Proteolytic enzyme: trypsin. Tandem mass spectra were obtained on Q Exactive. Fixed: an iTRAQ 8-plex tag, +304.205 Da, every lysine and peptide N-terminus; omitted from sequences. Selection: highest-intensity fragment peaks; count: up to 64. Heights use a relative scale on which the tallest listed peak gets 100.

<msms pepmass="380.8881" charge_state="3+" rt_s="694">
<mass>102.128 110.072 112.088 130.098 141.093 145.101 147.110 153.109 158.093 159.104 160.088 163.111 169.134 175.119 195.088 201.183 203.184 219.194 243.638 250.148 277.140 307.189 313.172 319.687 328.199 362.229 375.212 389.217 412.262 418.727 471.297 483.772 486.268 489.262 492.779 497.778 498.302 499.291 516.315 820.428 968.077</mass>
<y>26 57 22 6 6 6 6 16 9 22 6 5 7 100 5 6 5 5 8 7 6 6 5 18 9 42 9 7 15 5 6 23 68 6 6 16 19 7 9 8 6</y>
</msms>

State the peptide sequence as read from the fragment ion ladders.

For precursor m/z 380.8881 and charge 3+: neutral mass 1139.642 Da.

Here is the y series, read from the C-terminus and starting from water plus a proton (19.018):
y1 175.119: +156.101 = R
y3 389.217: +214.098 = a gap (could be D + V, in either order)
y4 486.268: +97.051 = P
Difference between MH+ and the last y ion: 654.38 = residues not identified by this step

b-ion series, N-terminus onward, starting at 1.007 (a proton):
b1 362.229: +361.222 = G with the terminal +304.21
b2 499.291: +137.062 = H

Given the precursor mass, the b ion at 499.291 and the y ion at 486.268 break bonds that are 156.10 apart: R

Putting the steps together: GHRP<gap 214.098>R. This is not a full sequence.

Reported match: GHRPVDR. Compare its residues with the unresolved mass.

Gap 214.098 -> VD (214.095)
Its calculated mass is 1139.647 Da, and the precursor gives 1139.642.

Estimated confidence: probable, 90%
Fragment ions:
- 110.072: imm H
- 112.088: imm R-NH3
- 158.093: y1-NH3
- 175.119: y1
- 243.638: y4^2+
- 250.148: b2^2+
- 313.172: y5-NH3^2+
- 319.687: b3-NH3^2+
- 328.199: b3^2+
- 362.229: b1
- 375.212: precursor-NH3^3+
- 389.217: y3
- 471.297: a2
- 483.772: b6^2+
- 486.268: y4
- 499.291: b2